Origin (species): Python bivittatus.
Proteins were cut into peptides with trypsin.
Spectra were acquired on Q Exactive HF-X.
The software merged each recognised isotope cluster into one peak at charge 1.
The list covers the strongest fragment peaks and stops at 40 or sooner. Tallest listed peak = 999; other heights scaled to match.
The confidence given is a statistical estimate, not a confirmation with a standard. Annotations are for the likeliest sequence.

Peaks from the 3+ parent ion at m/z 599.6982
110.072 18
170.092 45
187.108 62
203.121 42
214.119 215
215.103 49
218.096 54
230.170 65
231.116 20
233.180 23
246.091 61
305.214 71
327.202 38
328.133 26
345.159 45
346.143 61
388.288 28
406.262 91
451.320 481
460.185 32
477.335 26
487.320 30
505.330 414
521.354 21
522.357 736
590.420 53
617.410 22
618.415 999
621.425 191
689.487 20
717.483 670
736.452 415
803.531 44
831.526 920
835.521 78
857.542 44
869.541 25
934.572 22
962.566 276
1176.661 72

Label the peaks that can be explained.
187.108,internal-VD-CO
203.121,internal-MV-CO
214.119,internal-VN
215.103,internal-VD
218.096,internal-NM-CO
231.116,internal-MV
246.091,internal-NM
305.214,cleaved tag
327.202,internal-IVN
345.159,internal-VNM
346.143,internal-MVD
406.262,b1
451.320,y1
460.185,internal-NMVD
477.335,a2
487.320,b2-H2O
505.330,b2
522.357,y2
590.420,a3
618.415,b3
621.425,y3
689.487,a4
717.483,b4
736.452,y4
803.531,a5
831.526,b5
835.521,y5
934.572,a6
962.566,b6
1176.661,b8

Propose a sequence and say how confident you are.
* (+304.21)-TVIVNMVDVAK(+304.21) (high)

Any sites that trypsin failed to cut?
Missed sites: 0.

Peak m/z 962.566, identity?
m/z 962.566 represents b6, namely the first 6 residues (TVIVNM), charge 1+.

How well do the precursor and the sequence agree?
Against the calculated m/z of 599.6982, the error is 0.0 ppm.